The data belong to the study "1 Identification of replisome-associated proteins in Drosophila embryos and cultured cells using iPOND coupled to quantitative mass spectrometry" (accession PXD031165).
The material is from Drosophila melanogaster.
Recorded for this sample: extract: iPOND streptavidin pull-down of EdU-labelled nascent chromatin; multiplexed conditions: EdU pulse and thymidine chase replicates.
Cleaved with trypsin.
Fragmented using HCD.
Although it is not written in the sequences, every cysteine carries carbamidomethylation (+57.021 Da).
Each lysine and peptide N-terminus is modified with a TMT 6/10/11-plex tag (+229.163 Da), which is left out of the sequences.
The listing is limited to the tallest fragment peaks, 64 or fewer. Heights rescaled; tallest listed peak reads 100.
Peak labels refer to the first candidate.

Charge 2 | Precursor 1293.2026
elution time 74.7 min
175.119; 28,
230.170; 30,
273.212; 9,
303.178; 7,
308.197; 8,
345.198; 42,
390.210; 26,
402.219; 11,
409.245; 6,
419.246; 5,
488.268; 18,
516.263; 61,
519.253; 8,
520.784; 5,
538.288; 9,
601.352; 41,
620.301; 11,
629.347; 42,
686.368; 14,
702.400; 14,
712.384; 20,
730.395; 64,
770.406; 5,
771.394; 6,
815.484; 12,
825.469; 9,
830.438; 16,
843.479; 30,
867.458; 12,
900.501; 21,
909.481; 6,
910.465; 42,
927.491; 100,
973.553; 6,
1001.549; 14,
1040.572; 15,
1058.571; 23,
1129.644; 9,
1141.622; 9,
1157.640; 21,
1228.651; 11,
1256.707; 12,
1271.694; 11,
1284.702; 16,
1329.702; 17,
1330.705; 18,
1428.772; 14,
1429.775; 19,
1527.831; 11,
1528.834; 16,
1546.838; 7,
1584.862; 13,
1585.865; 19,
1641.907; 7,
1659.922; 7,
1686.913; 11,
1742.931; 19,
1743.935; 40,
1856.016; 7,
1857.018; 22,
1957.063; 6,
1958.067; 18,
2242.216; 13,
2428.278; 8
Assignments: y1 +R = 175.119 | y2 +Q = 303.178 | y3 +S = 390.210 | y4 +E = 519.253 | y5 +T = 620.301 | y7 +PL = 830.438 | y8 +P = 927.491 | y9 +L = 1040.572 | y10 +T = 1141.622 | y11 +S = 1228.651 | y12 +T = 1329.702 | y13 +V = 1428.772 | y14 +V = 1527.831 | y15 +G = 1584.862 | y17 +GT = 1742.931 | y18 +L = 1856.016 | y19 +T = 1957.063 | b1 +D = 345.198 | b2 +G = 402.219 | b3 +N = 516.263 | b4 +L = 629.347 | b5 +T = 730.395 | b6 +L = 843.479 | b7 +G = 900.501 | b8 +T = 1001.549 | b9 +G = 1058.571 | b10 +V = 1157.640 | b11 +V = 1256.707 | y8-H2O = 909.481 | y8-NH3 = 910.465 | b5-H2O = 712.384 | b6-H2O = 825.469 | a3 = 488.268 | a4 = 601.352 | a5 = 702.400 | a6 = 815.484 | a8 = 973.553 | a10 = 1129.644 | p-NH3 2+ = 1284.702 | internal LPP = 308.197 | internal TLPP = 409.245 | internal PPLTE = 538.288 | intact tag = 230.170 | y12 iso1 = 1330.705 | y13 iso1 = 1429.775 | y14 iso1 = 1528.834 | y15 iso1 = 1585.865
Likeliest peptide: DGNLTLGTGVVTSTLPPLTESQR, very strong
Formula: C108[13C]4H190N29[15N]O39 | Precursor error: -0.2 ppm | Matched intensity: 83% | Bonds covered: 21 of 22 | Precursor neutral mass: 2584.391 Da